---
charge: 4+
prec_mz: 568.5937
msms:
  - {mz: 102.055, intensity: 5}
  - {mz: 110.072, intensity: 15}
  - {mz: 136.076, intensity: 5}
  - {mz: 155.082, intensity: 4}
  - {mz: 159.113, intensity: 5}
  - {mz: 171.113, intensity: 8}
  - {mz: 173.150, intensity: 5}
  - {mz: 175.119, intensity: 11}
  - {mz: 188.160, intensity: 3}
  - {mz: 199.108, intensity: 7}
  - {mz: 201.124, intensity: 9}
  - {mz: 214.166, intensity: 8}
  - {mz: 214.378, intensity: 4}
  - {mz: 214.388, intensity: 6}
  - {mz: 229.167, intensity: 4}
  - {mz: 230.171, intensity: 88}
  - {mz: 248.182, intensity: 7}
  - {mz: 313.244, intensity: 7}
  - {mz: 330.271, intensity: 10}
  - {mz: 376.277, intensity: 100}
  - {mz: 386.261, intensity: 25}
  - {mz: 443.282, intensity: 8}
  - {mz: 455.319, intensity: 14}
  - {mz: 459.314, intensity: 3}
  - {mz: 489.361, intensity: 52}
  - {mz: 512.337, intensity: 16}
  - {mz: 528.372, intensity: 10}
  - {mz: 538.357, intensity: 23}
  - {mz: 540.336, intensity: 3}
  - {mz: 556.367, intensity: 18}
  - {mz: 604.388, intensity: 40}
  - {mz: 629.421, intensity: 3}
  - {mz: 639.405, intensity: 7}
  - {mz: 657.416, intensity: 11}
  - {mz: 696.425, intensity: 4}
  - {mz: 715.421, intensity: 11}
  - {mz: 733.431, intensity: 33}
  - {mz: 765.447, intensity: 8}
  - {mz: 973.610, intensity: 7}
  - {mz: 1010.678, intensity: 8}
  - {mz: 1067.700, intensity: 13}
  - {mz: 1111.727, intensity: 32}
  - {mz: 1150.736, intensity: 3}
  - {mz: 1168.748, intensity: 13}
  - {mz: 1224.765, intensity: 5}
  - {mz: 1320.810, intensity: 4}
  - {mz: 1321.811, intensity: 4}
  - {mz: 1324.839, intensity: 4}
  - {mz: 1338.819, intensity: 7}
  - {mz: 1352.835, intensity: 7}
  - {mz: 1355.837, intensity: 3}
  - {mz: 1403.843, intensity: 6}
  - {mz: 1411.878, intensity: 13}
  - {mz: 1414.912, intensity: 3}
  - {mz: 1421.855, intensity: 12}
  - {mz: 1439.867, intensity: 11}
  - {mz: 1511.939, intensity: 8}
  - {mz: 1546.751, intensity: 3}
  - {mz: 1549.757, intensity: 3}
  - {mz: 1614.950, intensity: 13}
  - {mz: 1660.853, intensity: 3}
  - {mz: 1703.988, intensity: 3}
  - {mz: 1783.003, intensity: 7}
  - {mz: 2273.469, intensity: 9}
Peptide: TPK[TMT6plex]TPK[TMT6plex]GPSSVEDIK[TMT6plex]
Chance of being right: 0.99
Alternatives: nothing close
Modifications: a TMT 6/10/11-plex tag on K3, a TMT 6/10/11-plex tag on K6 and a TMT 6/10/11-plex tag on K15
Formula: C93[13C]12H178N21[15N]3O30
Theoretical neutral mass: 2270.3454 Da
Explained intensity: 74%
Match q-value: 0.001
Measured neutral mass: 2270.346 Da
Stretches of unproven order: T1-P2, P5-K6, P8-S9
Interpreted peaks: 102.06 (imm E) | 155.08 (internal GP) | 171.11 (a2) | 199.11 (b2) | 230.17 (cleaved tag) | 376.28 (y1) | 455.32 (internal PK[TMT6plex]) | 459.31 (internal K[TMT6plex]T) | 489.36 (y2) | 512.34 (internal PK[TMT6plex]G) | 528.37 (a3) | 538.36 (b3-H2O) | 556.37 (b3) | 604.39 (y3) | 629.42 (a4) | 639.41 (b4-H2O) | 657.42 (b4) | 696.43 (internal PK[TMT6plex]GPS) | 715.42 (y4-H2O) | 733.43 (y4) | 1010.68 (internal PK[TMT6plex]TPK[TMT6plex]) | 1067.70 (internal PK[TMT6plex]TPK[TMT6plex]G) | 1111.73 (b6) | 1150.74 (b7-H2O) | 1168.75 (b7) | 1324.84 (a9) | 1352.84 (b9) | 1411.88 (a10) | 1421.86 (b10-H2O) | 1439.87 (b10) | 1614.95 (y11) | 1783.00 (b13)

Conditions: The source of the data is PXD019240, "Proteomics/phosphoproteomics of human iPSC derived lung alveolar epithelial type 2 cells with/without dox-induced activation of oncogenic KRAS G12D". Source organism: Homo sapiens. Recorded for this sample: strain: iPSC line with NKX2-1 GFP and SFTPC tdTomato reporters; material: iPSC-derived alveolar epithelial type 2 cells; genotype: doxycycline-inducible KRAS G12D in AAVS1; extract: whole proteome; tmt mix: doxycycline vs vehicle. Proteolysis was carried out with trypsin. Source instrument: Q Exactive HF-X. The peak lists were processed by MaxQuant, which moves fragments of known charge to their 1+ m/z.